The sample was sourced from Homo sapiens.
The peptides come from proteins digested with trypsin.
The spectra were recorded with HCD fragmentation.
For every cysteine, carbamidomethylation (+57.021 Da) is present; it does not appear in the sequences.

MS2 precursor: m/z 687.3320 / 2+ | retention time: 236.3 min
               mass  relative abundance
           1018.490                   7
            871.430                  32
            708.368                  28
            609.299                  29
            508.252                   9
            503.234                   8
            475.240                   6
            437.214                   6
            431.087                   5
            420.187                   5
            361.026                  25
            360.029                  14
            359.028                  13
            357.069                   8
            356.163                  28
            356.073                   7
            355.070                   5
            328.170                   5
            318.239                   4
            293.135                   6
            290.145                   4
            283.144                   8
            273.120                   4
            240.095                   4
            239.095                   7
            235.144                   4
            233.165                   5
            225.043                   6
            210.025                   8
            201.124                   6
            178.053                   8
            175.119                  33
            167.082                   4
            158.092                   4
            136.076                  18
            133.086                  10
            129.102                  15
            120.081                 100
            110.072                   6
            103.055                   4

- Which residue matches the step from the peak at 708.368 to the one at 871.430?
  A difference of 163.062 is observed; it matches tyrosine (Y), residue mass 163.063.

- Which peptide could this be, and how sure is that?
  [-17.0265]-QMLFYVTAFDR
P(correct): 99%
Other possibilities: none

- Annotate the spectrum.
  120.081 Imm-F
136.076 Imm-Y
158.092 y1-NH3
175.119 y1
201.124 internal VT
273.120 y2-NH3
290.145 y2
328.170 a3
356.163 b3
420.187 y3-NH3
437.214 y3
475.240 a4
503.234 b4
508.252 y4
609.299 y5
708.368 y6
871.430 y7
1018.490 y8

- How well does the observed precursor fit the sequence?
  The computed m/z is 687.3316; the error is therefore +0.6 ppm.